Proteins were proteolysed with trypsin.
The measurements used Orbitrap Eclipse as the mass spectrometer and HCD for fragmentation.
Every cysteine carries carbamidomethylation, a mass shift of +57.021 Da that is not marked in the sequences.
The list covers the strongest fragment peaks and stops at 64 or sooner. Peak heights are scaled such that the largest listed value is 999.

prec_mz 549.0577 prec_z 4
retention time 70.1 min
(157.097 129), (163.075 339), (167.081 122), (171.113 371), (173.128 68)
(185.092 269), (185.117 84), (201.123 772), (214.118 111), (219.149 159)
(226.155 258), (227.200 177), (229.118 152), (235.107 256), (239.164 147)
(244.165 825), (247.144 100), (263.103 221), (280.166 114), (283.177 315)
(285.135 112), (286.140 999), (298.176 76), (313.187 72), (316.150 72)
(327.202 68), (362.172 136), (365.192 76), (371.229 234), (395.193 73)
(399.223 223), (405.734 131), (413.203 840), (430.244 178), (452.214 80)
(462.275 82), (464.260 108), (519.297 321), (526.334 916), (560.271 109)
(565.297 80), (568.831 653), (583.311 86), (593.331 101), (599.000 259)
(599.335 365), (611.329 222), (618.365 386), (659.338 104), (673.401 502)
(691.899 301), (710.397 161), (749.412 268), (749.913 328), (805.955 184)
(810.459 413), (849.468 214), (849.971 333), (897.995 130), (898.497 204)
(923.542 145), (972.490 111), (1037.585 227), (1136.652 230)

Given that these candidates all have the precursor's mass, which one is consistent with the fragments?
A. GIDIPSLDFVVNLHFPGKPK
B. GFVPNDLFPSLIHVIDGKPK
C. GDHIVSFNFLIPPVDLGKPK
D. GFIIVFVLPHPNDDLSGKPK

Answer: A

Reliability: 0.99
Peak labels:
- 244.165: y2
- 526.334: y5
- 673.401: y6
- 810.459: y7
- 405.734: y7^2+
- 923.542: y8
- 462.275: y8^2+
- 1037.585: y9
- 519.297: y9^2+
- 1136.652: y10
- 568.831: y10^2+
- 618.365: y11^2+
- 691.899: y12^2+
- 749.412: y13^2+
- 805.955: y14^2+
- 849.468: y15^2+
- 897.995: y16^2+
- 599.000: y16^3+
- 171.113: b2
- 286.140: b3
- 399.223: b4
- 583.311: b6
- 226.155: y2-H2O
- 565.297: b6-H2O
- 371.229: a4
- 157.097: internal PS-CO
- 167.081: internal PS-H2O
- 173.128: internal SL-CO
- 185.092: internal PS
- 201.123: internal SL
- 214.118: internal VN
- 219.149: internal FV-CO
- 229.118: internal ID
- 235.107: internal DF-CO
- 247.144: internal FV
- 263.103: internal DF
- 280.166: internal IPS-H2O
- 283.177: internal PGK
- 285.135: internal HF
- 298.176: internal IPS
- 313.187: internal VVN
- 316.150: internal SLD
- 327.202: internal VNL
- 362.172: internal DFV
- 365.192: internal NLH
- 413.203: internal DIPS
- 430.244: internal FPGK
- 464.260: internal VNLH
- 560.271: internal PSLDF
- 659.338: internal PSLDFV
- 599.335: y16^3+ iso1
- 749.913: y13^2+ iso1
- 849.971: y15^2+ iso1
- 898.497: y16^2+ iso1